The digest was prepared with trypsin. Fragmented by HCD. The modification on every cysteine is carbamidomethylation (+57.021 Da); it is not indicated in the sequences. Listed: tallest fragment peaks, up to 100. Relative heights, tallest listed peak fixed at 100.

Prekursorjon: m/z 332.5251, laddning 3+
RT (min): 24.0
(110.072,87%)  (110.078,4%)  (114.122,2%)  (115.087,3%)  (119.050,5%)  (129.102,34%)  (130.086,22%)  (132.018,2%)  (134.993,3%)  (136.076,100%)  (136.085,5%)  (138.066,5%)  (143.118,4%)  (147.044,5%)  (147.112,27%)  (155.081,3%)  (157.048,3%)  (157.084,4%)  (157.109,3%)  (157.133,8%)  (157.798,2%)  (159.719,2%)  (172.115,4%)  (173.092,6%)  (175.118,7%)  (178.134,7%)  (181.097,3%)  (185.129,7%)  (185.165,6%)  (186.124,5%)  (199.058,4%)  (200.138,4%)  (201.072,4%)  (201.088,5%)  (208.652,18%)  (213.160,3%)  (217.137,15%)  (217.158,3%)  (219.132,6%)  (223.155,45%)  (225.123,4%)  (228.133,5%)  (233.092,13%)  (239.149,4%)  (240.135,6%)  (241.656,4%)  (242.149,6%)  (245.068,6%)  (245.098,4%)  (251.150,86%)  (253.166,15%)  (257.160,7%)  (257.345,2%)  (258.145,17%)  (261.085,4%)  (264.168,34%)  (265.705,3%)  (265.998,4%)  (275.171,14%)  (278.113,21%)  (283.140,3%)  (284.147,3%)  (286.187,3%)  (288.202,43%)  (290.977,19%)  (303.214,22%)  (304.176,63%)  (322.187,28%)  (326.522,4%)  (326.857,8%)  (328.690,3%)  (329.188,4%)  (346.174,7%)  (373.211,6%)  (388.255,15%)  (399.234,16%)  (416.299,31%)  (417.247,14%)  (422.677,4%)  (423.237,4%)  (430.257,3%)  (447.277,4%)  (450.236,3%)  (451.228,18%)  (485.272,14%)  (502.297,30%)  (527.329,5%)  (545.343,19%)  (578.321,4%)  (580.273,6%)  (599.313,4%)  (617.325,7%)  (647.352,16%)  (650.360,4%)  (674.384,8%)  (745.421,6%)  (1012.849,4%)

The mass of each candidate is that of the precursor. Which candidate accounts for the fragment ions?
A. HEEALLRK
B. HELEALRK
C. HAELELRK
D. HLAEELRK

(D)

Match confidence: 99%
Ion assignments: imm(H) 110.072; y1-H2O 129.102; y1-NH3 130.086; y1 147.112; internal LA-CO 157.133; internal AE-CO 173.092; internal LA 185.129; y3-NH3++ 200.138; internal AE 201.088; y3++ 208.652; a2 223.155; b2 251.150; y4-H2O++ 264.168; y2-NH3 286.187; y2 303.214; b3-H2O 304.176; b3 322.187; precursor-H2O+++ 326.522; y5-H2O++ 328.690; y6++ 373.211; internal ELR 399.234; y3 416.299; a4 423.237; b4 451.228; y4-H2O 527.329; y4 545.343; b5 580.273; y5 674.384; y6 745.421